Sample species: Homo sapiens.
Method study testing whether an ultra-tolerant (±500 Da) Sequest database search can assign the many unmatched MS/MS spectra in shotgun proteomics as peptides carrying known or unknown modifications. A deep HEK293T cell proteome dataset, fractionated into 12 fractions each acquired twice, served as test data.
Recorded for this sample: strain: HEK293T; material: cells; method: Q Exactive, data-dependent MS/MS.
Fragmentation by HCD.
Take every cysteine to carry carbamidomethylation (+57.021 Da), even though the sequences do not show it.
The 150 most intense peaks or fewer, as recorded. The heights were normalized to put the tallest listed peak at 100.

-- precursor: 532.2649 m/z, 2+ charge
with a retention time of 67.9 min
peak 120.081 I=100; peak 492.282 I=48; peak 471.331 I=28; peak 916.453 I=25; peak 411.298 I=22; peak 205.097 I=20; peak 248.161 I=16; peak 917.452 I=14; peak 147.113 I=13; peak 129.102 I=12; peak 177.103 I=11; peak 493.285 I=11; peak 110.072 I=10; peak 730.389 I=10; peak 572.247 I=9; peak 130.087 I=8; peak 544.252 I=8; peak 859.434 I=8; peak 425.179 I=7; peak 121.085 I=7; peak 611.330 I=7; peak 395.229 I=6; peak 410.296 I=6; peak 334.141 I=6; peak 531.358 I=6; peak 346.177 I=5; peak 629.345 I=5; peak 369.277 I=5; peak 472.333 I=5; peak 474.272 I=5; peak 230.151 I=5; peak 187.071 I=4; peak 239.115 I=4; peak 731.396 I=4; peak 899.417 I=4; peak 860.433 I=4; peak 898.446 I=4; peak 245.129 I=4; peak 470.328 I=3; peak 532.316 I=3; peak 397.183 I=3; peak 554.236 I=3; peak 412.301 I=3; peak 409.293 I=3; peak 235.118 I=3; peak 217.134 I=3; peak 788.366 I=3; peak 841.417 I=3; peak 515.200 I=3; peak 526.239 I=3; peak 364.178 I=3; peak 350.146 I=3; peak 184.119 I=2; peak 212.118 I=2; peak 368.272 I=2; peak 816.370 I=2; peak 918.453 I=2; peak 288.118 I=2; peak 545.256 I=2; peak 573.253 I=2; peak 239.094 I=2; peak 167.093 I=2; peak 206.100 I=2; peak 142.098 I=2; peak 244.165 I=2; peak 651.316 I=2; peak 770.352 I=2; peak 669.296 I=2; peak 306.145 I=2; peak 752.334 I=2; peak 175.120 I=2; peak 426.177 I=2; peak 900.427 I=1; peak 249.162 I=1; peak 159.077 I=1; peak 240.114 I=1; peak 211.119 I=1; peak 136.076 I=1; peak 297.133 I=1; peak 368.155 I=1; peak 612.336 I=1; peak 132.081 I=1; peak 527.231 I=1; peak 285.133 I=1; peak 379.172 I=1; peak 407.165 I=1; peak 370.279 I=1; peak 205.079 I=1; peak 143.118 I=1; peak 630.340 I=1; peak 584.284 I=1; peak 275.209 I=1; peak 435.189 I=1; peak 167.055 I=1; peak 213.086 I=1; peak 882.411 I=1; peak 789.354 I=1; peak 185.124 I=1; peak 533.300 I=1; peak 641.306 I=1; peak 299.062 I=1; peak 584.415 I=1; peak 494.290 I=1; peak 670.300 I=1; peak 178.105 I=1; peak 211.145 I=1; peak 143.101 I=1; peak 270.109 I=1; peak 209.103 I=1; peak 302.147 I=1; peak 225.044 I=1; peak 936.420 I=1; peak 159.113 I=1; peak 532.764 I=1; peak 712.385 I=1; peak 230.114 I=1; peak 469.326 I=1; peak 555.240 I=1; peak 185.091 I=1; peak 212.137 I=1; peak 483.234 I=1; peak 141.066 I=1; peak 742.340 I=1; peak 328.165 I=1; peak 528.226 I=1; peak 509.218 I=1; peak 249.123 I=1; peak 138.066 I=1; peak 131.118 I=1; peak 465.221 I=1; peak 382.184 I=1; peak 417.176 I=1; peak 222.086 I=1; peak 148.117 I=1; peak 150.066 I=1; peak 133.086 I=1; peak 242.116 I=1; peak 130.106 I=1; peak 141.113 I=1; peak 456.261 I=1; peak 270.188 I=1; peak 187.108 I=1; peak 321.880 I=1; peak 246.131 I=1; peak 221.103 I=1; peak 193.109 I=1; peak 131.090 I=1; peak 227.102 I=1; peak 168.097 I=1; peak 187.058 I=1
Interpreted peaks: {"110.072": "imm(H)", "120.081": "imm(F)", "121.085": "imm(F) 13C", "129.102": "y1-H2O", "130.087": "y1-NH3", "130.106": "y1-H2O 13C", "131.090": "y1-NH3 13C", "147.113": "y1", "148.117": "y1 13C", "159.077": "int. GE-CO", "177.103": "a2", "178.105": "a2 13C", "187.071": "int. GE", "205.097": "b2", "206.100": "b2 13C", "211.119": "int. TH-CO", "217.134": "int. PF-CO", "221.103": "int. TH-H2O", "230.151": "y2-H2O", "235.118": "int. HP", "239.115": "int. TH", "245.129": "int. PF", "246.131": "int. PF 13C", "248.161": "y2", "249.123": "int. FT", "249.162": "y2 13C", "270.109": "int. GET-H2O", "288.118": "int. GET", "306.145": "a3", "328.165": "int. PFT-H2O", "334.141": "b3", "346.177": "int. PFT", "350.146": "int. ETH-H2O", "368.155": "int. ETH", "395.229": "y3", "417.176": "b4-H2O", "425.179": "int. GETH", "435.189": "b4", "474.272": "y4-H2O", "483.234": "int. THPF", "492.282": "y4", "493.285": "y4 13C", "494.290": "y4 13C2", "544.252": "a5", "545.256": "a5 13C", "554.236": "b5-H2O", "555.240": "b5-H2O 13C", "572.247": "b5", "573.253": "b5 13C", "611.330": "y5-H2O", "612.336": "y5-H2O 13C", "629.345": "y5", "641.306": "a6", "669.296": "b6", "670.300": "b6 13C", "712.385": "y6-H2O", "730.389": "y6", "731.396": "y6 13C", "816.370": "b7", "841.417": "y7-H2O", "859.434": "y7", "860.433": "y7 13C", "898.446": "y8-H2O", "916.453": "y8", "917.452": "y8 13C", "918.453": "y8 13C2"}
Peptide call: FGETHPFTK
Estimated probability: 99%
Formula: C50H70N12O14 | Mass error: +1.7 ppm | Matched intensity: 73% | Backbone bonds with an ion: 8 of 8 | Neutral mass: 1062.515 Da